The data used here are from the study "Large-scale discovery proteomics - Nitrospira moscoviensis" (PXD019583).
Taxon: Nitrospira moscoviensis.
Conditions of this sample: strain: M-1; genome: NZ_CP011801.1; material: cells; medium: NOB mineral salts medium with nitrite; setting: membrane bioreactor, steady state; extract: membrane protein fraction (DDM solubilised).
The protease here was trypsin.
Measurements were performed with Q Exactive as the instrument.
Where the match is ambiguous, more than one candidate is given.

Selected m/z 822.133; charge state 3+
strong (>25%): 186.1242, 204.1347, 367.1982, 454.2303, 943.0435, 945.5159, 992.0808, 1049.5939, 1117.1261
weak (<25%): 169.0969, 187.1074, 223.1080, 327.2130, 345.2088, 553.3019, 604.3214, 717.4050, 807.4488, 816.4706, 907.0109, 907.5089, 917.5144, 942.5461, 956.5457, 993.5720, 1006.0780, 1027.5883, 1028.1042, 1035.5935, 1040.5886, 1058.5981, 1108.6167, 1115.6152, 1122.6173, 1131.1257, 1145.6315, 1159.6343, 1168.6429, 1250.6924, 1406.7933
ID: AVRNYLVELGVGANRLSVVSYGK [very high, 99%]
Explained intensity: 71%
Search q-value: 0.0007
Source protein: Peptidoglycan-associated protein (pal, A0A0K2GHI3)
Position in protein: 197-219
Taxon: Nitrospira moscoviensis
Observed mass: 2463.377 Da
Residues whose order the peaks leave open: A1-R3, N4-Y5, G12-A13, N14-S17
Labelled peaks: y2 at 204.1347, y3 at 367.1982, y4 at 454.2303, y5 at 553.3019, y10 at 1122.6173, y12 at 1250.6924, y14 at 1406.7933, b3 at 327.2130, b5 at 604.3214, b6 at 717.4050, b7 at 816.4706, b8 at 945.5159, b9 at 1058.5981, b10 at 1115.6152, b17^2+ at 907.0109, b18^2+ at 956.5457, b19^2+ at 1006.0780, b20^2+ at 1049.5939, b21^2+ at 1131.1257, b22^2+ at 1159.6343, y2-H2O at 186.1242, y2-NH3 at 187.1074, b9-H2O at 1040.5886, b17^2+ 13C at 907.5089